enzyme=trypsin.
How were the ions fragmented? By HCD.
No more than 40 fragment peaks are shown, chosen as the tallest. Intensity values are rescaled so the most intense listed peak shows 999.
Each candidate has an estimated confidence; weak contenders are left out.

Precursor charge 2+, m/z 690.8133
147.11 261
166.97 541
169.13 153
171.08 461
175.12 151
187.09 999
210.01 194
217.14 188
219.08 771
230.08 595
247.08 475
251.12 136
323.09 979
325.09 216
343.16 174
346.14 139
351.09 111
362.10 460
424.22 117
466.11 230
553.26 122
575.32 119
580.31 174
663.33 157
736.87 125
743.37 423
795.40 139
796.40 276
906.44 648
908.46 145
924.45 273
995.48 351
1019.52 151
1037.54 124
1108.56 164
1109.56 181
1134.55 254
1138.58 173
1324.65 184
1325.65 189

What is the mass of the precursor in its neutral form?
Subtract 1.00728 from the m/z and multiply the result by 2: 1379.612 Da.

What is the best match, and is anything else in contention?
DMDLYYYIER
Confidence in the match: very high, 99%

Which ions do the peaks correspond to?
| m/z | ion |
|---|---|
| 175.12 | y1 |
| 219.08 | a2 |
| 247.08 | b2 |
| 362.10 | b3 |
| 580.31 | y4 |
| 743.37 | y5 |
| 906.44 | y6 |
| 1019.52 | y7 |
| 1134.55 | y8 |

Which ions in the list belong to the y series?
y1, y4, y5, y6, y7 and y8.

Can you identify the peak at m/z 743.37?
m/z 743.37, ion y5, the last 5 residues (YYIER), charge 1+.

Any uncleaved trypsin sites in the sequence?
The peptide contains none.

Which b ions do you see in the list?
b2 and b3.